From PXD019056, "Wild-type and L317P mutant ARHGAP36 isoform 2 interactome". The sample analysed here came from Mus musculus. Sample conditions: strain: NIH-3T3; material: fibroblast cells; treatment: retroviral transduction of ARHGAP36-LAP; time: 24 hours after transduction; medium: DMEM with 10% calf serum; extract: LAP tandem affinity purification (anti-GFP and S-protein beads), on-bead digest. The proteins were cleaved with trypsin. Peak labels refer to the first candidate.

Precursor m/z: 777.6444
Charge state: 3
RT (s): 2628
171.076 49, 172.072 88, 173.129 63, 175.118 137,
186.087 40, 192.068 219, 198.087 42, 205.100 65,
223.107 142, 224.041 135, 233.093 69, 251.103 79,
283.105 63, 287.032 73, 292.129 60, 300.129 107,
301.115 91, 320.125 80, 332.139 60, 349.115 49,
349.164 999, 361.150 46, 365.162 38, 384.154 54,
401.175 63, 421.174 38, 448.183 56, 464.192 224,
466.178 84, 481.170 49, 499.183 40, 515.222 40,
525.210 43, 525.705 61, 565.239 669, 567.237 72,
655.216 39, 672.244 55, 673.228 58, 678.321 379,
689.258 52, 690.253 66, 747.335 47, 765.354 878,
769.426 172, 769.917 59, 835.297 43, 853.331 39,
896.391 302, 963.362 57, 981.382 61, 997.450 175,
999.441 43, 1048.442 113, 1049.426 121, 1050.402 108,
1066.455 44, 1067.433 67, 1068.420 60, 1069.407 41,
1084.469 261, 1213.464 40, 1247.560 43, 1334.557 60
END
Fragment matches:
  172.072 b2
  175.118 y1
  186.087 internal GQ
  223.107 internal SY-28
  233.093 internal SY-18
  251.103 internal SY
  283.105 b3-17
  300.129 b3
  332.139 y2-17
  349.164 y2
  384.154 b4-17
  401.175 b4
  448.183 y7-17^2
  464.192 y3
  499.183 internal YSTM(ox)
  515.222 b5
  565.239 y4
  672.244 b6-17
  678.321 y5
  689.258 b6
  747.335 y6-18
  765.354 y6
  835.297 b7-17
  963.362 b8-18
  981.382 b8
  1050.402 b9-18
  1068.420 b9
  1213.464 b10-18
Sequence: NGQTNC(pam)YQ(deam)SYSTM(ox)SITDC(pam)R (40%); N(deam)GQTNC(pam)YQSYSTM(ox)SITDC(pam)R (25%); NGQTN(deam)C(pam)YQSYSTM(ox)SITDC(pam)R (20%)
Taxon: Bos taurus | Precursor neutral mass: 2329.911 Da